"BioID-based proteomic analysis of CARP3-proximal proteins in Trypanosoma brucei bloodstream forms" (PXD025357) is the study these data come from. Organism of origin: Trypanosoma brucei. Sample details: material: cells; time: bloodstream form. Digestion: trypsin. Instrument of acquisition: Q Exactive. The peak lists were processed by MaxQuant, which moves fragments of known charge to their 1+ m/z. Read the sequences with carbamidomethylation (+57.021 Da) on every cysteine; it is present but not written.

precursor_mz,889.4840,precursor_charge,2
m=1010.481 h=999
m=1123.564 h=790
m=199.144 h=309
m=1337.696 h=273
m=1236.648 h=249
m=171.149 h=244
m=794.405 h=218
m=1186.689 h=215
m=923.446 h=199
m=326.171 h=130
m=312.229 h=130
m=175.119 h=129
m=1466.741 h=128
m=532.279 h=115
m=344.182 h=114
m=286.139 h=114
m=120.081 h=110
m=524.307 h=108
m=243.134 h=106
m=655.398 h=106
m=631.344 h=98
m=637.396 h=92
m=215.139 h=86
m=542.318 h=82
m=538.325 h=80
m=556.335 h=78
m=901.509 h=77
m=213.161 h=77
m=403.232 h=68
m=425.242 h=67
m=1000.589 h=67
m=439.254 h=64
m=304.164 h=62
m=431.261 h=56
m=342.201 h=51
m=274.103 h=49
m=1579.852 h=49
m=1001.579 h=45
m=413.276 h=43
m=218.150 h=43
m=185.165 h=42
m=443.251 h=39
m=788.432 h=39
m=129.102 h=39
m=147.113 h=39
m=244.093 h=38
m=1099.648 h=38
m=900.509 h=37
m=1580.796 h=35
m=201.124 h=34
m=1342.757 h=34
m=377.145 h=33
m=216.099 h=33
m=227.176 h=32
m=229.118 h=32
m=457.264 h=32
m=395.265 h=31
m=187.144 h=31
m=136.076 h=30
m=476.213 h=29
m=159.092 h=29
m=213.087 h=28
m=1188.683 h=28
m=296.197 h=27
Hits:
1. VVLETLISEYVEVER (0.99)
Calculated mass: 1776.9509 Da | Error: +1.4 ppm | From protein: Acetyl-CoA carboxylase, putative (Tb08.10K10.720, Q57YR7) | Organism: Trypanosoma brucei | Neutral mass: 1776.953 Da | Order not fixed by the main ion series: none
Ions assigned:
ion	m/z
imm Y	136.08
a2	171.15
y1	175.12
VL-CO internal	185.17
TL-CO internal	187.14
b2	199.14
IS internal	201.12
VL internal	213.16
TL internal	215.14
LI internal	227.18
VE internal	229.12
LE internal	243.13
y2	304.16
b3	312.23
LET-H2O internal	326.17
VLE internal	342.20
LET internal	344.18
y3	403.23
VLET internal	443.25
LETL internal	457.26
b5-H2O	524.31
y4	532.28
b5	542.32
y5	631.34
b6-H2O	637.40
b6	655.40
y6	794.41
y7	923.45
y8	1010.48
y9	1123.56
y10	1236.65
y11	1337.70
y12	1466.74